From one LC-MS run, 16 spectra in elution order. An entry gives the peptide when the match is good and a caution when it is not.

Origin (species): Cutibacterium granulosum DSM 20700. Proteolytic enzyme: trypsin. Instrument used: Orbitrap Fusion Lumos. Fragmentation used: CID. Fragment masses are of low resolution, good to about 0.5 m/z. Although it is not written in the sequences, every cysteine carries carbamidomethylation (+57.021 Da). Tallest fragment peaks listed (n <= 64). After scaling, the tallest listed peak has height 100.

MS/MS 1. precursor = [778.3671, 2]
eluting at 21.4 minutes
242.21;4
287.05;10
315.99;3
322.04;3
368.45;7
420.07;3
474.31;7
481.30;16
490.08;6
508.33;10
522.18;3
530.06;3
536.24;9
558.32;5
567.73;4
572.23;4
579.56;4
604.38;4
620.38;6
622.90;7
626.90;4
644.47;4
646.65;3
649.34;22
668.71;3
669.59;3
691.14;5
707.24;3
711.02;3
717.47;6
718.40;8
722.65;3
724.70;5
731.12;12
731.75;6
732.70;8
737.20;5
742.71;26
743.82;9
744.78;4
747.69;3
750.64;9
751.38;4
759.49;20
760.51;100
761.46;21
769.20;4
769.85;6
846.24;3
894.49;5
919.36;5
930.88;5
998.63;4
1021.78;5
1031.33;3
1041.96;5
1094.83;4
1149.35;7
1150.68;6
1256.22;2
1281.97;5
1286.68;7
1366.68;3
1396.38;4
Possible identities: {"GIVHETAADAEADEK": 0.60, "anything else": 0.40}
Fragment ions:
242.21;4 a3
287.05;10 none
315.99;3 none
322.04;3 none
368.45;7 none
420.07;3 none
474.31;7 none
481.30;16 none
490.08;6 none
508.33;10 a5
522.18;3 none
530.06;3 none
536.24;9 b5
558.32;5 none
567.73;4 none
572.23;4 none
579.56;4 none
604.38;4 none
620.38;6 none
622.90;7 none
626.90;4 none
644.47;4 none
646.65;3 none
649.34;22 none
668.71;3 none
669.59;3 none
691.14;5 none
707.24;3 none
711.02;3 none
717.47;6 none
718.40;8 none
722.65;3 none
724.70;5 none
731.12;12 none
731.75;6 none
732.70;8 none
737.20;5 none
742.71;26 none
743.82;9 none
744.78;4 none
747.69;3 none
750.64;9 none
751.38;4 a8
759.49;20 none
760.51;100 none
761.46;21 none
769.20;4 none
769.85;6 none
846.24;3 none
894.49;5 b9
919.36;5 y9
930.88;5 none
998.63;4 none
1021.78;5 none
1031.33;3 none
1041.96;5 none
1094.83;4 none
1149.35;7 y11
1150.68;6 none
1256.22;2 none
1281.97;5 none
1286.68;7 y12
1366.68;3 none
1396.38;4 none

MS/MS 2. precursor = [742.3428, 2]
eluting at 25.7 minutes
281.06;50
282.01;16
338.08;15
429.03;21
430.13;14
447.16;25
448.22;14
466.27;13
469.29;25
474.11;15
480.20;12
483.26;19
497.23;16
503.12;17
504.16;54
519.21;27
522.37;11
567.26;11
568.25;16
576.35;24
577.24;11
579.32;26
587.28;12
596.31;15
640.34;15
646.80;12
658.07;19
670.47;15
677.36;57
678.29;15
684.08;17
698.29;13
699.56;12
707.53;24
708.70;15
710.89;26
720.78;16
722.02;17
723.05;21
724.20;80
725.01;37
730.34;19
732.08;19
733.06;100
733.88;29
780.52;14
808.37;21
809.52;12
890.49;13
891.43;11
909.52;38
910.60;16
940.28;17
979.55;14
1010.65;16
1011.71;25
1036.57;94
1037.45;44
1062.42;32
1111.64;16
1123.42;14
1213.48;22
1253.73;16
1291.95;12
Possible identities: {"MVAATTTMTGDQTR": 0.90}
Error: -6.5 ppm
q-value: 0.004
Fragment ions:
281.06;50 none
282.01;16 none
338.08;15 none
429.03;21 none
430.13;14 none
447.16;25 none
448.22;14 none
466.27;13 none
469.29;25 none
474.11;15 none
480.20;12 none
483.26;19 none
497.23;16 none
503.12;17 none
504.16;54 none
519.21;27 y4
522.37;11 none
567.26;11 none
568.25;16 none
576.35;24 y5
577.24;11 y5 iso1
579.32;26 none
587.28;12 none
596.31;15 none
640.34;15 none
646.80;12 none
658.07;19 none
670.47;15 none
677.36;57 y6
678.29;15 y6 iso1
684.08;17 none
698.29;13 none
699.56;12 none
707.53;24 none
708.70;15 none
710.89;26 none
720.78;16 none
722.02;17 none
723.05;21 none
724.20;80 none
725.01;37 none
730.34;19 none
732.08;19 none
733.06;100 prec-H2O 2+
733.88;29 none
780.52;14 none
808.37;21 y7
809.52;12 y7 iso1
890.49;13 b9-H2O
891.43;11 none
909.52;38 y8
910.60;16 y8 iso1
940.28;17 none
979.55;14 none
1010.65;16 none
1011.71;25 none
1036.57;94 none
1037.45;44 none
1062.42;32 b11-H2O
1111.64;16 y10
1123.42;14 none
1213.48;22 none
1253.73;16 y12
1291.95;12 none

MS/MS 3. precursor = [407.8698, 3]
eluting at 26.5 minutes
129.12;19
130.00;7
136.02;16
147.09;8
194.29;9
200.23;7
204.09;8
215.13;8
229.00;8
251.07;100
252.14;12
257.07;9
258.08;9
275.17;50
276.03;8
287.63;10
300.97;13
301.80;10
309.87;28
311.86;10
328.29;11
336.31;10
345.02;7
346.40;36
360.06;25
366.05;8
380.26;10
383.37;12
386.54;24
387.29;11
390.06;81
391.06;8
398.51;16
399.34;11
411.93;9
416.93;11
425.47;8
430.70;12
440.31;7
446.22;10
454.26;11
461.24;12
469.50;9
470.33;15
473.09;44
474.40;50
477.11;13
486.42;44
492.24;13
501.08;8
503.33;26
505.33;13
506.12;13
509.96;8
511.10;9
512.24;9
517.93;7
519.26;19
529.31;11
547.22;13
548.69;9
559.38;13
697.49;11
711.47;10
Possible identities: {"QADAMTTWLGK": 0.60, "anything else": 0.40}
Fragment ions:
129.12;19 y1-H2O
130.00;7 none
136.02;16 none
147.09;8 y1
194.29;9 none
200.23;7 b2
204.09;8 y2
215.13;8 none
229.00;8 none
251.07;100 none
252.14;12 none
257.07;9 none
258.08;9 none
275.17;50 none
276.03;8 none
287.63;10 none
300.97;13 none
301.80;10 none
309.87;28 b6 2+
311.86;10 none
328.29;11 none
336.31;10 none
345.02;7 none
346.40;36 none
360.06;25 b7 2+
366.05;8 none
380.26;10 none
383.37;12 none
386.54;24 none
387.29;11 none
390.06;81 none
391.06;8 none
398.51;16 none
399.34;11 none
411.93;9 none
416.93;11 none
425.47;8 none
430.70;12 none
440.31;7 none
446.22;10 none
454.26;11 y8 2+
461.24;12 none
469.50;9 none
470.33;15 none
473.09;44 none
474.40;50 none
477.11;13 none
486.42;44 none
492.24;13 none
501.08;8 none
503.33;26 y4
505.33;13 none
506.12;13 none
509.96;8 b9 2+
511.10;9 none
512.24;9 none
517.93;7 none
519.26;19 none
529.31;11 none
547.22;13 y10 2+
548.69;9 none
559.38;13 none
697.49;11 none
711.47;10 none

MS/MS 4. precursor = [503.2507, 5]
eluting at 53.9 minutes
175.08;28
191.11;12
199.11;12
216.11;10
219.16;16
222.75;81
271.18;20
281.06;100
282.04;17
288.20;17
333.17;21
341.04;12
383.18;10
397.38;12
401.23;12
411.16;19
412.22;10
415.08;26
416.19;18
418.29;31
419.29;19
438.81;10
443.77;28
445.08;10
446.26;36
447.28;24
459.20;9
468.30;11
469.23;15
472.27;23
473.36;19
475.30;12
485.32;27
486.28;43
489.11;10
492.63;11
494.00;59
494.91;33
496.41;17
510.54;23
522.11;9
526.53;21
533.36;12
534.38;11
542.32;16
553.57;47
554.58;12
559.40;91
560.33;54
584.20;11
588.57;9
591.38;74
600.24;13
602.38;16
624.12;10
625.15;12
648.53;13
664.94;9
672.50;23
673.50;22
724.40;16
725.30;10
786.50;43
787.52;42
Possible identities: not identified

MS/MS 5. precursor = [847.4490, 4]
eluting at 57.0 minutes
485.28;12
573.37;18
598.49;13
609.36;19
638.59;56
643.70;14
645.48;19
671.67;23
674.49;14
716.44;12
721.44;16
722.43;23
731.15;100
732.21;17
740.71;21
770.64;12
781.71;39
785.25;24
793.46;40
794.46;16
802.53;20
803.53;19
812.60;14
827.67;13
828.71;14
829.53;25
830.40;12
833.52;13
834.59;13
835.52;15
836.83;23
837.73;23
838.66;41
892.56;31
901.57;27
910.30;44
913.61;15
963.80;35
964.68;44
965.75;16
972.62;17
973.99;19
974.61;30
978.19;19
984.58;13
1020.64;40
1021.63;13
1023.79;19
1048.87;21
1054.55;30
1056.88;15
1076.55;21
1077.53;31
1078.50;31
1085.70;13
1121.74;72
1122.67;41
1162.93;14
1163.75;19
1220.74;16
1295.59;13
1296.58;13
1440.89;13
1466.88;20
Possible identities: {"LLASAWTLRDDVVQEQTGQPGSADPQHVVLR": 0.80, "anything else": 0.20}
Fragment ions:
485.28;12 none
573.37;18 none
598.49;13 none
609.36;19 none
638.59;56 y12 2+
643.70;14 none
645.48;19 none
671.67;23 b12 2+
674.49;14 none
716.44;12 none
721.44;16 none
722.43;23 none
731.15;100 y14 2+
732.21;17 none
740.71;21 none
770.64;12 none
781.71;39 y15 2+
785.25;24 none
793.46;40 none
794.46;16 none
802.53;20 none
803.53;19 none
812.60;14 none
827.67;13 none
828.71;14 none
829.53;25 none
830.40;12 none
833.52;13 none
834.59;13 none
835.52;15 none
836.83;23 none
837.73;23 none
838.66;41 none
892.56;31 none
901.57;27 none
910.30;44 y17 2+
913.61;15 b16 2+
963.80;35 y8 or b17 2+
964.68;44 none
965.75;16 none
972.62;17 none
973.99;19 y18 2+
974.61;30 none
978.19;19 none
984.58;13 none
1020.64;40 none
1021.63;13 none
1023.79;19 y19 2+
1048.87;21 none
1054.55;30 y29 3+
1056.88;15 b19 2+
1076.55;21 none
1077.53;31 none
1078.50;31 none
1085.70;13 none
1121.74;72 y10
1122.67;41 y10 iso1
1162.93;14 none
1163.75;19 none
1220.74;16 none
1295.59;13 none
1296.58;13 none
1440.89;13 b13
1466.88;20 none

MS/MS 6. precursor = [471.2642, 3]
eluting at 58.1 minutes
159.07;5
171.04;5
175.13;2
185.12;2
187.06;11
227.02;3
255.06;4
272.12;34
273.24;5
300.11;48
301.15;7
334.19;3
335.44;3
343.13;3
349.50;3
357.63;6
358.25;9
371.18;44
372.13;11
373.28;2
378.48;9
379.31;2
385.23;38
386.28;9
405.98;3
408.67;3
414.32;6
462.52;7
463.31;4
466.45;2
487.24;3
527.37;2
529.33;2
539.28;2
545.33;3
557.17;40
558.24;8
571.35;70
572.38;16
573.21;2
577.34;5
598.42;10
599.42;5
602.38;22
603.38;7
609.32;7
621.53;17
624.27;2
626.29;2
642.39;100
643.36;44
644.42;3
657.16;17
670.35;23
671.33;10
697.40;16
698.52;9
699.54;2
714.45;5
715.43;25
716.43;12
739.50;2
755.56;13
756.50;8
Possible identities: no confident match

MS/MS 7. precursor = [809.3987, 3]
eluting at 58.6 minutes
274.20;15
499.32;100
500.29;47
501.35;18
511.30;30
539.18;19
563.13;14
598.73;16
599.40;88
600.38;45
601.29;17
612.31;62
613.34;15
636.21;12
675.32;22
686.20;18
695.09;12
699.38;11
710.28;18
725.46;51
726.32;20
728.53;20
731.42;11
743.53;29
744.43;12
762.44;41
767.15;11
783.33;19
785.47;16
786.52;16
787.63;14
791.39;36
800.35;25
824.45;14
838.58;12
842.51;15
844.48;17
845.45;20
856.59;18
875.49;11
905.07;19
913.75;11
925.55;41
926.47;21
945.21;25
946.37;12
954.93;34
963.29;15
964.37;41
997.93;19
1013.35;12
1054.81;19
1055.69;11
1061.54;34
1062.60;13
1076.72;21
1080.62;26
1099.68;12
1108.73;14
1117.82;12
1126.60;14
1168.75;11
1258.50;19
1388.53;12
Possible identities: {"[Gln->pyro-Glu]-QSADDETAKDSSAVLTVLTHQAR": 0.90}
Error: +0.9 ppm
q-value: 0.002
Fragment ions:
274.20;15 none
499.32;100 none
500.29;47 none
501.35;18 none
511.30;30 y4
539.18;19 none
563.13;14 none
598.73;16 none
599.40;88 none
600.38;45 none
601.29;17 none
612.31;62 y5
613.34;15 y5 iso1
636.21;12 none
675.32;22 none
686.20;18 none
695.09;12 b14 2+
699.38;11 none
710.28;18 none
725.46;51 y6
726.32;20 y6 iso1
728.53;20 none
731.42;11 none
743.53;29 none
744.43;12 none
762.44;41 none
767.15;11 none
783.33;19 b8-H2O
785.47;16 none
786.52;16 none
787.63;14 none
791.39;36 none
800.35;25 none
824.45;14 y7
838.58;12 none
842.51;15 b17-H2O 2+
844.48;17 none
845.45;20 none
856.59;18 none
875.49;11 none
905.07;19 none
913.75;11 none
925.55;41 y8
926.47;21 y8 iso1
945.21;25 none
946.37;12 none
954.93;34 none
963.29;15 none
964.37;41 y18 2+
997.93;19 none
1013.35;12 none
1054.81;19 none
1055.69;11 none
1061.54;34 none
1062.60;13 none
1076.72;21 none
1080.62;26 none
1099.68;12 none
1108.73;14 none
1117.82;12 none
1126.60;14 b22 2+
1168.75;11 none
1258.50;19 none
1388.53;12 b14

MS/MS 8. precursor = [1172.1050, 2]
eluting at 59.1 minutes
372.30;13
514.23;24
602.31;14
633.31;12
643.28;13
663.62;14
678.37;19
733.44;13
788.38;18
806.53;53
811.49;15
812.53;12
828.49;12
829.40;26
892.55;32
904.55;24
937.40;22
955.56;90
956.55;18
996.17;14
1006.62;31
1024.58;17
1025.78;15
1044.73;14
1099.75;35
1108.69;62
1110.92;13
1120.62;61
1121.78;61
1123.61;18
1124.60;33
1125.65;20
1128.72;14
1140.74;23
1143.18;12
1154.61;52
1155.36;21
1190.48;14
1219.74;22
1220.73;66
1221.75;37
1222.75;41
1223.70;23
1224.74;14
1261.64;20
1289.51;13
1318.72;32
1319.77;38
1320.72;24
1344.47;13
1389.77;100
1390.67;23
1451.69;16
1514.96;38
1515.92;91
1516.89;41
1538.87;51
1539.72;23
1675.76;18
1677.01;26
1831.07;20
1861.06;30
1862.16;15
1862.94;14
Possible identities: unidentified

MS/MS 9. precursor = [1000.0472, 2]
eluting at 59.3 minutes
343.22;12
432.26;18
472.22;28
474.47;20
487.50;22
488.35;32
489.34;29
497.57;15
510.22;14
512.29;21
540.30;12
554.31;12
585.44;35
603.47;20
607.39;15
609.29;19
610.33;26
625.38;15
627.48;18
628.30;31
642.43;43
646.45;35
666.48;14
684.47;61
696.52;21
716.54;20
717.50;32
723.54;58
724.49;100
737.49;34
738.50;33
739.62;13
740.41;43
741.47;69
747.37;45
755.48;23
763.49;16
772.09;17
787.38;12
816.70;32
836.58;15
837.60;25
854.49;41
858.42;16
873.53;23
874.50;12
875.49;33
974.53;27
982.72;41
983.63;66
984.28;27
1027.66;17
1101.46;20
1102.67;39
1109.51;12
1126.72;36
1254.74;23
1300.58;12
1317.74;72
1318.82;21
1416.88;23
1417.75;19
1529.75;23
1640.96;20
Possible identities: {"AALAGSTVEVNLSGSPITVGR": 0.50, "anything else": 0.50}
Fragment ions:
343.22;12 none
432.26;18 y4
472.22;28 none
474.47;20 none
487.50;22 none
488.35;32 none
489.34;29 none
497.57;15 none
510.22;14 none
512.29;21 none
540.30;12 none
554.31;12 b7-H2O
585.44;35 none
603.47;20 none
607.39;15 none
609.29;19 none
610.33;26 none
625.38;15 y6-NH3
627.48;18 none
628.30;31 none
642.43;43 y6
646.45;35 none
666.48;14 none
684.47;61 none
696.52;21 none
716.54;20 none
717.50;32 none
723.54;58 none
724.49;100 none
737.49;34 none
738.50;33 none
739.62;13 none
740.41;43 none
741.47;69 none
747.37;45 none
755.48;23 none
763.49;16 none
772.09;17 none
787.38;12 none
816.70;32 none
836.58;15 none
837.60;25 none
854.49;41 none
858.42;16 none
873.53;23 y9
874.50;12 y9 iso1
875.49;33 none
974.53;27 none
982.72;41 none
983.63;66 none
984.28;27 none
1027.66;17 none
1101.46;20 none
1102.67;39 none
1109.51;12 b12-NH3
1126.72;36 b12
1254.74;23 none
1300.58;12 none
1317.74;72 none
1318.82;21 none
1416.88;23 none
1417.75;19 none
1529.75;23 none
1640.96;20 none

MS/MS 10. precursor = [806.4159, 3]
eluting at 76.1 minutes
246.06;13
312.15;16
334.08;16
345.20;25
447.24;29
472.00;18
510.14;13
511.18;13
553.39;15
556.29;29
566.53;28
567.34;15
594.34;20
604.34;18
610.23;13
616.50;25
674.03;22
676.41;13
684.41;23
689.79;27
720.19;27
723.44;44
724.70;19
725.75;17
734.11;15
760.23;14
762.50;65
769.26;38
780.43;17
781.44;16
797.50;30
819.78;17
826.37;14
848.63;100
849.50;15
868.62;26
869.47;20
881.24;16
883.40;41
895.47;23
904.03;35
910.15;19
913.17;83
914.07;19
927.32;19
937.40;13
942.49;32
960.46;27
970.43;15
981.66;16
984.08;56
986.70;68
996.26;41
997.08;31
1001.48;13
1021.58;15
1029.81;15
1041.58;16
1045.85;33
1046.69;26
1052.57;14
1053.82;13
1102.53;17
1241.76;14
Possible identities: none found

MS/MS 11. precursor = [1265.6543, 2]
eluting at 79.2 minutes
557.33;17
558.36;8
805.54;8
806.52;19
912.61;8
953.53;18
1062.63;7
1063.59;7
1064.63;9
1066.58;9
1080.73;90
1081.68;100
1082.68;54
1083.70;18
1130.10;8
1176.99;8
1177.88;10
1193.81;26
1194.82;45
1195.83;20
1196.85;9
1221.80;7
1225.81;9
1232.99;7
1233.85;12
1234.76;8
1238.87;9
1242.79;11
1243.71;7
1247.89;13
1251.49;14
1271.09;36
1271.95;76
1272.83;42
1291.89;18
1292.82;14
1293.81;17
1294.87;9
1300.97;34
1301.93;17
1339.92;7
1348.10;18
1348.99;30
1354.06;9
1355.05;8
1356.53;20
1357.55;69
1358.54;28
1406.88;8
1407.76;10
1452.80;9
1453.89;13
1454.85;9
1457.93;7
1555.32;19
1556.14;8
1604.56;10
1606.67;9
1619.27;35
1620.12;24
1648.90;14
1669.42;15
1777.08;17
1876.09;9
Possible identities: {"EAANGLVVGAGNALVQIGSETDFVAK": 0.70, "anything else": 0.30}
Fragment ions:
557.33;17 none
558.36;8 none
805.54;8 none
806.52;19 none
912.61;8 none
953.53;18 y9
1062.63;7 none
1063.59;7 none
1064.63;9 none
1066.58;9 y10
1080.73;90 none
1081.68;100 none
1082.68;54 none
1083.70;18 none
1130.10;8 y23 2+
1176.99;8 none
1177.88;10 none
1193.81;26 none
1194.82;45 y11
1195.83;20 y11 iso1
1196.85;9 none
1221.80;7 none
1225.81;9 none
1232.99;7 none
1233.85;12 none
1234.76;8 none
1238.87;9 none
1242.79;11 none
1243.71;7 none
1247.89;13 none
1251.49;14 none
1271.09;36 none
1271.95;76 none
1272.83;42 none
1291.89;18 none
1292.82;14 none
1293.81;17 y12
1294.87;9 y12 iso1
1300.97;34 none
1301.93;17 none
1339.92;7 none
1348.10;18 none
1348.99;30 none
1354.06;9 none
1355.05;8 none
1356.53;20 none
1357.55;69 none
1358.54;28 none
1406.88;8 y13
1407.76;10 none
1452.80;9 none
1453.89;13 none
1454.85;9 none
1457.93;7 none
1555.32;19 none
1556.14;8 none
1604.56;10 none
1606.67;9 none
1619.27;35 none
1620.12;24 none
1648.90;14 y16
1669.42;15 none
1777.08;17 y18
1876.09;9 y19

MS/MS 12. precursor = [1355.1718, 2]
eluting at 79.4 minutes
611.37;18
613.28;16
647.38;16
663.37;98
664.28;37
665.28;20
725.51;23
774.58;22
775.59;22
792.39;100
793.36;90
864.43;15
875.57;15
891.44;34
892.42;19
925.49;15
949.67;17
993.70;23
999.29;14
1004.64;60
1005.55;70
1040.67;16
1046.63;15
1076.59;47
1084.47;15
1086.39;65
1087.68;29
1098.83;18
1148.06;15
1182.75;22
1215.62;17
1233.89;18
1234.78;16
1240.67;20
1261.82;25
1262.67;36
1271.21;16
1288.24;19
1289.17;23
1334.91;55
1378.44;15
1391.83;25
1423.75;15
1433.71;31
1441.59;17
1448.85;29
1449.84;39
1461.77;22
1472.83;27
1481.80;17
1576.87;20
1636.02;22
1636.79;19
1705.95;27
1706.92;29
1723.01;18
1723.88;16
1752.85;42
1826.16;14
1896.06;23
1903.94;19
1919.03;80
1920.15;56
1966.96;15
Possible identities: {"LMLQYPQLFDAQWALVEPEDFR": 0.40, "anything else": 0.60}
Fragment ions:
611.37;18 none
613.28;16 none
647.38;16 none
663.37;98 y5
664.28;37 y5 iso1
665.28;20 none
725.51;23 none
774.58;22 none
775.59;22 none
792.39;100 y6
793.36;90 none
864.43;15 none
875.57;15 none
891.44;34 y7
892.42;19 y7 iso1
925.49;15 none
949.67;17 none
993.70;23 none
999.29;14 none
1004.64;60 y8
1005.55;70 none
1040.67;16 none
1046.63;15 none
1076.59;47 none
1084.47;15 none
1086.39;65 none
1087.68;29 none
1098.83;18 none
1148.06;15 none
1182.75;22 none
1215.62;17 none
1233.89;18 none
1234.78;16 none
1240.67;20 none
1261.82;25 y10
1262.67;36 none
1271.21;16 none
1288.24;19 none
1289.17;23 none
1334.91;55 none
1378.44;15 none
1391.83;25 none
1423.75;15 none
1433.71;31 none
1441.59;17 none
1448.85;29 b12
1449.84;39 none
1461.77;22 none
1472.83;27 none
1481.80;17 none
1576.87;20 none
1636.02;22 none
1636.79;19 none
1705.95;27 b14
1706.92;29 b14 iso1
1723.01;18 y14
1723.88;16 y14 iso1
1752.85;42 none
1826.16;14 none
1896.06;23 none
1903.94;19 none
1919.03;80 none
1920.15;56 none
1966.96;15 none

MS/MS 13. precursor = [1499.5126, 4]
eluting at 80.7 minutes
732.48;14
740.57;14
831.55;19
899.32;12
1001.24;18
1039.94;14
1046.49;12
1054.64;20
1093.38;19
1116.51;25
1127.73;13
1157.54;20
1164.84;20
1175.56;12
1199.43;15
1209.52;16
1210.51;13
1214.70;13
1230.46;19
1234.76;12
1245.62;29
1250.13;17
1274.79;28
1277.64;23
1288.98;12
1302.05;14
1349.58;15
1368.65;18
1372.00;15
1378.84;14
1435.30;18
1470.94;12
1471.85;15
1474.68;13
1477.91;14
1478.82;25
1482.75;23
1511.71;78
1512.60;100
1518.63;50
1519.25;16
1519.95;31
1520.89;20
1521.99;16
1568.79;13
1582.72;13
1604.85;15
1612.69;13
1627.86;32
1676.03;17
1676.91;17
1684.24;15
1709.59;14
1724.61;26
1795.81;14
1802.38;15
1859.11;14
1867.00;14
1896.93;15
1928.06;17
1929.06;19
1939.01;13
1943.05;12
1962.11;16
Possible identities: unidentified

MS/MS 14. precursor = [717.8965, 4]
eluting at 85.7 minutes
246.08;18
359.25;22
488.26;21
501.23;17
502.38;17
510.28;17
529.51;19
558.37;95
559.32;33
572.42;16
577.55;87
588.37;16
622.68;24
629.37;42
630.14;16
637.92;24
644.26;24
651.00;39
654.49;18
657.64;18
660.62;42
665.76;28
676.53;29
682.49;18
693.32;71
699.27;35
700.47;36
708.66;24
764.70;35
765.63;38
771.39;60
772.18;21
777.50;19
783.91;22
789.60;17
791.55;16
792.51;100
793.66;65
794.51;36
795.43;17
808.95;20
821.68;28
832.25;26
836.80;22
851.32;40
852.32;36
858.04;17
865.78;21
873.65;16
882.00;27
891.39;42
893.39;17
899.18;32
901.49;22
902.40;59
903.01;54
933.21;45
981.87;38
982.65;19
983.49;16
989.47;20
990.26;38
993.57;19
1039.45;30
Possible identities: {"RRGDAHSGDLALIIGFGAGLVYAGQVVR": 0.90}
Error: +1.8 ppm
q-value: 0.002
Fragment ions:
246.08;18 none
359.25;22 none
488.26;21 none
501.23;17 y4
502.38;17 none
510.28;17 none
529.51;19 none
558.37;95 y5
559.32;33 y5 iso1
572.42;16 none
577.55;87 none
588.37;16 none
622.68;24 none
629.37;42 y6
630.14;16 none
637.92;24 none
644.26;24 none
651.00;39 none
654.49;18 none
657.64;18 none
660.62;42 none
665.76;28 none
676.53;29 none
682.49;18 none
693.32;71 b6
699.27;35 none
700.47;36 none
708.66;24 none
764.70;35 none
765.63;38 none
771.39;60 b23 3+
772.18;21 none
777.50;19 none
783.91;22 none
789.60;17 none
791.55;16 none
792.51;100 y7
793.66;65 y7 iso1
794.51;36 none
795.43;17 none
808.95;20 none
821.68;28 none
832.25;26 none
836.80;22 none
851.32;40 none
852.32;36 none
858.04;17 none
865.78;21 none
873.65;16 none
882.00;27 none
891.39;42 y8
893.39;17 none
899.18;32 none
901.49;22 none
902.40;59 y18 2+
903.01;54 none
933.21;45 b19 2+
981.87;38 none
982.65;19 none
983.49;16 none
989.47;20 b20 2+
990.26;38 none
993.57;19 none
1039.45;30 none

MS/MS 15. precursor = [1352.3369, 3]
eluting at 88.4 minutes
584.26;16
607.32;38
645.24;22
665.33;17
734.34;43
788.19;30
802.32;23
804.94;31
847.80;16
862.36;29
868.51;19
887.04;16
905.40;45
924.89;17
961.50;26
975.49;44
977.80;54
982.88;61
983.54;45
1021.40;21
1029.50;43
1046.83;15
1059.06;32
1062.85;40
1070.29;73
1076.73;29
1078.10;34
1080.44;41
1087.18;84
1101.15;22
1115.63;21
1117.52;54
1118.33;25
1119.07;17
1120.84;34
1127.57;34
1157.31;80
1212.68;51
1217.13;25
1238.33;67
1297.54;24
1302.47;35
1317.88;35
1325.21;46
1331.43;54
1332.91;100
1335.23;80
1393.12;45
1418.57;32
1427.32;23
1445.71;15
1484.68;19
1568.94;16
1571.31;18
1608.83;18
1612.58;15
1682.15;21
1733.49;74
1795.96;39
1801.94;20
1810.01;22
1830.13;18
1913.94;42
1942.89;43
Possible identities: none found

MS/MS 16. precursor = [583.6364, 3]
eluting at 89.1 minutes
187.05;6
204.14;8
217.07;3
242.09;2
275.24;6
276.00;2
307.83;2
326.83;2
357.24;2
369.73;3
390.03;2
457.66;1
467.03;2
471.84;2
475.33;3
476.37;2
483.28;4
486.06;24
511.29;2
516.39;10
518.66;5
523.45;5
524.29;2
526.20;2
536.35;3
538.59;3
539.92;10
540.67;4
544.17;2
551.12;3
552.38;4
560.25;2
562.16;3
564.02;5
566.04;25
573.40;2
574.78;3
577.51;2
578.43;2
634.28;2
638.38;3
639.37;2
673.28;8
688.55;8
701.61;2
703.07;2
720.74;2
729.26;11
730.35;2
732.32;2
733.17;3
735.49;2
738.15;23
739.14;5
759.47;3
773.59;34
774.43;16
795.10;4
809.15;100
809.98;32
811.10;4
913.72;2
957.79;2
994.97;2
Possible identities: unassigned